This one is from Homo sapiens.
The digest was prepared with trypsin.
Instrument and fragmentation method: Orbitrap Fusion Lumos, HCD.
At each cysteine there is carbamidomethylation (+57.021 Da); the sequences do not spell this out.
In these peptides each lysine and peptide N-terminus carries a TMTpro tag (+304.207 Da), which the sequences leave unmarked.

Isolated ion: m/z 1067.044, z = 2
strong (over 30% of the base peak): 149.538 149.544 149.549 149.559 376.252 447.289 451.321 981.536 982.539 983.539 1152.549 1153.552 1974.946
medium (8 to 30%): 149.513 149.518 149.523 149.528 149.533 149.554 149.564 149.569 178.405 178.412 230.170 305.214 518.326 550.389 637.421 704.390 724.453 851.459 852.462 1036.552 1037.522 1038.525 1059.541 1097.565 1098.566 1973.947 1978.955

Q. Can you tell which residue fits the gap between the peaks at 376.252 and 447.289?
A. Gap of 71.037 observed, consistent with residue mass 71.037 for alanine (A).

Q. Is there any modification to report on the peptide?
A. No reportable modification.

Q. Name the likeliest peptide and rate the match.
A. AAAGEFADDPCSSVK
Assignment confidence: near certain, 99%
Not ruled out: none

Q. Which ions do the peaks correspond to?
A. 451.321 is y(1), 981.536 is y(6), 376.252 is b(1), 1152.549 is b(9), 447.289 is b(2), 518.326 is b(3), 704.390 is b(5), 305.214 is cleaved tag, 1037.522 is b(8), 550.389 is y(2), 637.421 is y(3), 724.453 is y(4), 851.459 is b(6)